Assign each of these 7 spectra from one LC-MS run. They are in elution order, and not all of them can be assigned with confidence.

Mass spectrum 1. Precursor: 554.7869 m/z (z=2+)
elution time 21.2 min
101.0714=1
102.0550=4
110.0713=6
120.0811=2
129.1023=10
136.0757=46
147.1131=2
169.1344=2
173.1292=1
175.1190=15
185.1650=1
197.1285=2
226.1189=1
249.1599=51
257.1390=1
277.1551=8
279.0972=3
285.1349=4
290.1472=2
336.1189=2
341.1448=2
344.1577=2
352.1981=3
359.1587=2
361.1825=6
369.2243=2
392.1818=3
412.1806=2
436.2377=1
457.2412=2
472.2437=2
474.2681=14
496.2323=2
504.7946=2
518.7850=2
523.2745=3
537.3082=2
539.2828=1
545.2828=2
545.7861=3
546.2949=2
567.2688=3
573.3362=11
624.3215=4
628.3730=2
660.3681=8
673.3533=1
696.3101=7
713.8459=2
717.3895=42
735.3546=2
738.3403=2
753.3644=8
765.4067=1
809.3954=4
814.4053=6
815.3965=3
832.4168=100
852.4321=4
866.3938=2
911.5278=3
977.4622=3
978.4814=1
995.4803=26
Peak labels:
m/z 832.42: y8
m/z 249.16: a2
m/z 136.08: imm Y
m/z 717.39: y7
m/z 995.48: y9
m/z 175.12: y1
m/z 474.27: y4
m/z 573.34: y5
m/z 277.16: b2
m/z 660.37: y6
m/z 361.18: y3
m/z 814.41: y8-H2O
m/z 392.18: b3
m/z 279.10: internal YD
m/z 545.79: p-H2O++
m/z 815.40: y8-NH3
m/z 977.46: y9-H2O
m/z 359.16: internal DGSV
m/z 290.15: y2
m/z 457.24: y4-NH3
m/z 336.12: internal YDG
m/z 344.16: y3-NH3
Candidate: LYDGSVIADR
Estimated confidence: confident, 99%
Measured neutral mass: 1107.559 Da
Order not fixed by the main ion series: none

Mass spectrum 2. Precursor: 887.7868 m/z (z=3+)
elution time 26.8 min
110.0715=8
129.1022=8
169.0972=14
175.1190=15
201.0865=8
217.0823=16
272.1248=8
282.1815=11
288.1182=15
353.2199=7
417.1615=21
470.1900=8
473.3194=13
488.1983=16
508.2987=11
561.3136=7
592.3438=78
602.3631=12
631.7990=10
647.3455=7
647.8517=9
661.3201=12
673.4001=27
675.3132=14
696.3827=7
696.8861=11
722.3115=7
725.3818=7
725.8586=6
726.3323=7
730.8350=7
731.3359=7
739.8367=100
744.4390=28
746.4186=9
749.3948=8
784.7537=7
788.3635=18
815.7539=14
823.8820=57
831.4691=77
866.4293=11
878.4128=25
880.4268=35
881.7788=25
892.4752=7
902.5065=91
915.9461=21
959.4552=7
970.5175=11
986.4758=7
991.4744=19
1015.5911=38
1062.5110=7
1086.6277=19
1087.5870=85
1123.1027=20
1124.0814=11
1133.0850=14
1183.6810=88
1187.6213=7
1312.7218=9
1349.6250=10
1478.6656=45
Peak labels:
m/z 739.84: b13++
m/z 902.51: y9
m/z 1183.68: y12
m/z 1087.59: y20++
m/z 592.34: y12++
m/z 831.47: y8
m/z 823.88: b15++
m/z 1478.67: b13
m/z 1015.59: y10
m/z 880.43: b16++
m/z 744.44: y7
m/z 673.40: y6
m/z 881.78: p-H2O+++
m/z 878.41: b8
m/z 915.95: b17++
m/z 417.16: b4
m/z 1123.10: y21++
m/z 1086.63: y11
m/z 788.36: b14++
m/z 488.20: b5
m/z 217.08: b2
m/z 288.12: b3
m/z 175.12: y1
m/z 169.10: internal AP
m/z 675.31: b12++
m/z 473.32: y4
m/z 602.36: y5
m/z 508.30: y10++
m/z 282.18: internal PAL
m/z 970.52: y18++
m/z 1349.63: b12
m/z 1312.72: y13
m/z 272.12: internal AEA
m/z 201.09: internal AE
m/z 110.07: imm H
m/z 470.19: b5-H2O
m/z 722.31: b7
m/z 959.46: b18++
m/z 1187.62: y22++
m/z 892.48: y17++
m/z 353.22: internal PALA
m/z 731.34: b13-H2O++ isotope
m/z 730.84: b13-H2O++
Candidate: TDAEAPHRPSTWEPALASAAEAVKR
Estimated confidence: confident, 99%
Measured neutral mass: 2660.339 Da
Order not fixed by the main ion series: T1-D2, P6-H7, P9-W12, A22-K24

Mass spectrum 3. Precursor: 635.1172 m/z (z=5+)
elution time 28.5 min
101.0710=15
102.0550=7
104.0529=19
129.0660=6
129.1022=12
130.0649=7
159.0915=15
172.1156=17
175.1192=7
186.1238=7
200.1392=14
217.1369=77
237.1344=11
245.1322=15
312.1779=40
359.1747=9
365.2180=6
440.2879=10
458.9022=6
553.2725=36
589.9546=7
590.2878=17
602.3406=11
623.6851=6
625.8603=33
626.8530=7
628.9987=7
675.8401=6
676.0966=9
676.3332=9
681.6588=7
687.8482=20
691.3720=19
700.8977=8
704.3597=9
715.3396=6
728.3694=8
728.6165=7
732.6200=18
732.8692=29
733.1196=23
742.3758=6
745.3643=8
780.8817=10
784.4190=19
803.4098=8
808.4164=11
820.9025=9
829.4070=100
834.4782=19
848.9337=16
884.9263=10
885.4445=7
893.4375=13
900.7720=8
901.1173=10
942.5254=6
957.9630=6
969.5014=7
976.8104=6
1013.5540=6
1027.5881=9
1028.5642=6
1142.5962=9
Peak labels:
m/z 829.41: y15++
m/z 217.14: a2
m/z 553.27: y15+++
m/z 687.85: y12++
m/z 104.05: imm M
m/z 159.09: imm W
m/z 245.13: b2
m/z 101.07: imm Q
m/z 893.44: y16++
m/z 780.88: y14++
m/z 884.93: y16-NH3++
m/z 359.17: b3
m/z 820.90: y15-NH3++
m/z 745.36: y13++
m/z 900.77: y24+++
m/z 175.12: y1
m/z 681.66: y19+++
m/z 102.06: imm E
m/z 957.96: y17++
m/z 1028.56: b8
m/z 129.07: internal GA
m/z 715.34: y20+++
m/z 458.90: y12+++
Candidate: MINITRLWTGAEQPADHLRYGQGHGHGR
Estimated confidence: probable, 90%
Measured neutral mass: 3170.550 Da
Order not fixed by the main ion series: M1-I2, T5-W8, G10-A11, H17-G27

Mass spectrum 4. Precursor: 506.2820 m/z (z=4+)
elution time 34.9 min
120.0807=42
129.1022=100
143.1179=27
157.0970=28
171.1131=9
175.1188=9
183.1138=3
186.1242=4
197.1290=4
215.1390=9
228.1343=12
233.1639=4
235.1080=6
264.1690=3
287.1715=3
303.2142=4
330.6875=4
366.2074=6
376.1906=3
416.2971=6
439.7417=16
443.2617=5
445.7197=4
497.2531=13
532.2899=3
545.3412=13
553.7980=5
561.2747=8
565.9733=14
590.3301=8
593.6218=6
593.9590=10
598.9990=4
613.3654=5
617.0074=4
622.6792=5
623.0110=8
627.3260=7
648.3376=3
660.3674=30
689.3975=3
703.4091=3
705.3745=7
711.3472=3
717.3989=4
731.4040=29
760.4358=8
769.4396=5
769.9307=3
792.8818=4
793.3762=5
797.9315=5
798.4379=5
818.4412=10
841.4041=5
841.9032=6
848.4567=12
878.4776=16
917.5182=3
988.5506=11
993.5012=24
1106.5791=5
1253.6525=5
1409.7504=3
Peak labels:
m/z 129.10: a2
m/z 120.08: imm F
m/z 660.37: y5
m/z 731.40: y6
m/z 157.10: b2
m/z 143.12: internal VA-CO
m/z 993.50: y8
m/z 878.48: y7
m/z 439.74: y7++
m/z 565.97: y15+++
m/z 497.25: y8++
m/z 545.34: y4
m/z 228.13: b3
m/z 848.46: y15++
m/z 171.11: internal VA
m/z 175.12: y1
m/z 623.01: y17+++ isotope
m/z 705.37: y12++
m/z 627.33: y10++
m/z 366.21: y6++
m/z 416.30: y3
m/z 622.68: y17+++
m/z 613.37: b7
m/z 798.44: y14++ isotope
m/z 1253.65: y10
m/z 553.80: y9++
m/z 1106.58: y9
m/z 797.93: y14++
m/z 599.00: y16+++
m/z 186.12: internal GK
m/z 303.21: y2
m/z 330.69: y5++
m/z 532.29: y14+++
m/z 287.17: internal TGK
m/z 264.17: y4-H2O++
m/z 1409.75: y12
Candidate: GVAVTGKGVFLDFADEIKR
Estimated confidence: confident, 99%
Measured neutral mass: 2021.099 Da
Order not fixed by the main ion series: G1-V2, G6-K7, G8-V9

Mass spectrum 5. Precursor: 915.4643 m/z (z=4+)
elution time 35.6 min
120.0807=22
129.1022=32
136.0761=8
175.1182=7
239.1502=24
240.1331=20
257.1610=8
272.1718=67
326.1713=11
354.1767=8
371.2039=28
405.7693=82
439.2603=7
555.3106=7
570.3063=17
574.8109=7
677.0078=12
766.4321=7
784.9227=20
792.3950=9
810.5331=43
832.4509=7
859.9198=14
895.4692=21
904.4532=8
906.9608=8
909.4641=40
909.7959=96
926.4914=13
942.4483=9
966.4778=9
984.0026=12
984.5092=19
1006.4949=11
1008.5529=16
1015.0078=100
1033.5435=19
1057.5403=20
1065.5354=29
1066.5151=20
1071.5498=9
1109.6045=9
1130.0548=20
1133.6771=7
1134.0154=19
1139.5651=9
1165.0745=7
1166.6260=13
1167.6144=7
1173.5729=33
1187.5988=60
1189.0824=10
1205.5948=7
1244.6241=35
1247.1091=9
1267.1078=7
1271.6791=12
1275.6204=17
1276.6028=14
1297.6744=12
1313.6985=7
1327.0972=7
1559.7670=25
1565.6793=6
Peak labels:
m/z 1015.01: y18++
m/z 1187.60: y10-H2O
m/z 909.46: y16++
m/z 1173.57: y21++
m/z 129.10: y1-H2O
m/z 1065.54: y19++
m/z 120.08: imm F
m/z 895.47: b9
m/z 1130.05: y20++
m/z 570.31: b6
m/z 1275.62: y23++
m/z 1008.55: b10
m/z 859.92: y15++
m/z 1166.63: b12
m/z 677.01: y18+++
m/z 326.17: internal PVE
m/z 1006.49: y18-NH3++
m/z 966.48: y17++
m/z 1109.60: b11
m/z 1247.11: y22++
m/z 439.26: b5
m/z 1267.11: y23-NH3++
m/z 1313.70: b13
m/z 766.43: b8
m/z 1165.07: y21-NH3++
m/z 1205.59: y10
m/z 574.81: b12-H2O++
m/z 555.31: b11++
Candidate: KVGPGMPVEITGFSETPNVGDELVEMENERAAKK
Estimated confidence: probable, 90%
Measured neutral mass: 3657.828 Da
Order not fixed by the main ion series: K1-G5, P7-V8, G20-V24, E25-K34

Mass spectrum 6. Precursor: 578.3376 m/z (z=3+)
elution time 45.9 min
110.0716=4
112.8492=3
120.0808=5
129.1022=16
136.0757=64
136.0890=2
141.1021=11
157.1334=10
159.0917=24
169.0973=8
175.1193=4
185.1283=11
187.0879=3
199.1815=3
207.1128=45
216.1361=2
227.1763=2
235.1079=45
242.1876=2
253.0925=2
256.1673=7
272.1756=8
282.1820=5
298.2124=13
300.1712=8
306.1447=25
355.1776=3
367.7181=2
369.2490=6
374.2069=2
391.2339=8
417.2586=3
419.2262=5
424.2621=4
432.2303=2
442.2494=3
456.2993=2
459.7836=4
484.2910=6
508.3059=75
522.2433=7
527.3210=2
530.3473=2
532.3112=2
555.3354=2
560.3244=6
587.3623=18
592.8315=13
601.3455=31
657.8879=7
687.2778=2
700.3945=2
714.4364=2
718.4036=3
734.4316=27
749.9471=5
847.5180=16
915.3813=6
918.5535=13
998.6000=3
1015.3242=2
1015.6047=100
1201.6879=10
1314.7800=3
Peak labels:
m/z 1015.60: y9
m/z 508.31: y9++
m/z 136.08: imm Y
m/z 207.11: a2
m/z 235.11: b2
m/z 601.35: y10++
m/z 734.43: y6
m/z 306.14: b3
m/z 159.09: imm W
m/z 587.36: y5
m/z 847.52: y7
m/z 918.55: y8
m/z 298.21: internal AIL
m/z 592.83: y10-NH3++
m/z 141.10: internal PA-CO
m/z 185.13: internal AI
m/z 157.13: internal AI-CO
m/z 1201.69: y10
m/z 300.17: internal LW
m/z 391.23: a4
m/z 272.18: internal LW-CO
m/z 169.10: internal PA
m/z 256.17: internal AAI
m/z 657.89: y11++
m/z 484.29: internal AILW
m/z 369.25: internal AAIL
m/z 120.08: imm F
m/z 419.23: b4
m/z 749.95: y13++
m/z 282.18: internal PAL
m/z 175.12: y1
m/z 459.78: y8++
m/z 424.26: y7++
m/z 417.26: y3
m/z 1314.78: y11
m/z 718.40: b6
m/z 199.18: internal IL-CO
m/z 355.18: internal WPA
m/z 227.18: internal IL
m/z 532.31: b5
m/z 714.44: y12++
m/z 367.72: y6++
m/z 530.35: y4
Candidate: YAAILWPALFGINKR
Estimated confidence: confident, 99%
Measured neutral mass: 1731.991 Da
Order not fixed by the main ion series: Y1-A2, N13-K14

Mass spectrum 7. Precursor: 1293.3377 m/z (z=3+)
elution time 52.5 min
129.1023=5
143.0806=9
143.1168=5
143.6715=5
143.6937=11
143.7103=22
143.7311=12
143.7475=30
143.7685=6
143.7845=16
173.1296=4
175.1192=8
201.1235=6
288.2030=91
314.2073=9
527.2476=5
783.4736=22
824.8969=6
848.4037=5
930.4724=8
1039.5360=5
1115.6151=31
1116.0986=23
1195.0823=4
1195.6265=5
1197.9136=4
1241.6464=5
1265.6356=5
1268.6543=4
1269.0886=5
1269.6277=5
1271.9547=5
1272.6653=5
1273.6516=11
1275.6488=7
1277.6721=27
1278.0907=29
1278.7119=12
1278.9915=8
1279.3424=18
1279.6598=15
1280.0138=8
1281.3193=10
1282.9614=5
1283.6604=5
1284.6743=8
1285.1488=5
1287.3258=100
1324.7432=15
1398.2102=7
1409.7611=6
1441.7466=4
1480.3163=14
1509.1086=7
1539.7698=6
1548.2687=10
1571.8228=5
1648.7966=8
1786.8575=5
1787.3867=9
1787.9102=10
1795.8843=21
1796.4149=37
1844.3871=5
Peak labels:
m/z 1287.33: p-H2O+++
m/z 288.20: y2
m/z 1115.62: y20++
m/z 783.47: y7
m/z 1795.88: b32++
m/z 1324.74: y12
m/z 1548.27: b27++
m/z 1787.39: b32-NH3++
m/z 175.12: y1
m/z 1648.80: b14
m/z 1539.77: b27-NH3++
m/z 201.12: internal SL
m/z 824.90: b14++
m/z 1571.82: y27-NH3++
m/z 848.40: b8
m/z 173.13: internal SL-CO
Candidate: HIGPQGEERREMLDSLGYRTLDELIADIVPADIR
Estimated confidence: possible, 60%
Close rivals: something unlisted [possible, 40%]
Measured neutral mass: 3876.991 Da

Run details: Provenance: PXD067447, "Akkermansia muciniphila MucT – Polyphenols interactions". Biological source: Akkermansia muciniphila ATCC BAA-835. The digesting enzyme was trypsin. MS2 spectra: HCD, acquired on Orbitrap Exploris 480.